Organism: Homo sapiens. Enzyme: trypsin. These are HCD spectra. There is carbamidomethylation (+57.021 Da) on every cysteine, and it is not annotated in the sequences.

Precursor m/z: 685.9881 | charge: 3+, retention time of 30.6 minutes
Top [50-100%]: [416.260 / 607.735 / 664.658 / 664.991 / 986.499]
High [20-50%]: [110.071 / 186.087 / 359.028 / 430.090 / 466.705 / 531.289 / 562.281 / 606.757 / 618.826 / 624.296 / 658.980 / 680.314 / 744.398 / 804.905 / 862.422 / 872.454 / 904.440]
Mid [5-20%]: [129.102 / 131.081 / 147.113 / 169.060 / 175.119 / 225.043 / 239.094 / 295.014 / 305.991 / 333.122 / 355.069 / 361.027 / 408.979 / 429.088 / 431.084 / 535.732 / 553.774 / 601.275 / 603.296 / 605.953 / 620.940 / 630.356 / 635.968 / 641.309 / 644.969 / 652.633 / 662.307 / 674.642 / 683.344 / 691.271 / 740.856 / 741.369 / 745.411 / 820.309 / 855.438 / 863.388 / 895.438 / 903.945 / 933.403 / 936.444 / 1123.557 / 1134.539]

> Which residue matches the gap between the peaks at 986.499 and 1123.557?
The residue mass of histidine (H) is 137.059, which matches the gap of 137.058.

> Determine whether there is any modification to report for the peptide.
Yes, it bears oxidation on M3.

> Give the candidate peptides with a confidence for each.
ANM(ox)DKDELHNQNVDLQR
Probability correct: 99%
Close rivals: none found

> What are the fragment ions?
110.071: immonium H | 169.060: b2-NH3 | 175.119: y1 | 186.087: b2 | 333.122: b3 | 416.260: y3 | 531.289: y4 | 535.732: b9 2+ | 553.774: y9-NH3 2+ | 562.281: y9 2+ | 618.826: y10 2+ | 624.296: y15 3+ | 630.356: y5 | 662.307: y16 3+ | 664.658: p-CH4SO 3+ | 664.991: p-CH4SO 3+ M+1 | 680.314: p-NH3 3+ | 683.344: y11 2+ | 691.271: b6 | 740.856: y12 2+ | 744.398: y6 | 804.905: y13 2+ | 820.309: b7 | 855.438: y7-NH3 | 862.422: y14 2+ | 872.454: y7 | 933.403: b8 | 986.499: y8 | 1123.557: y9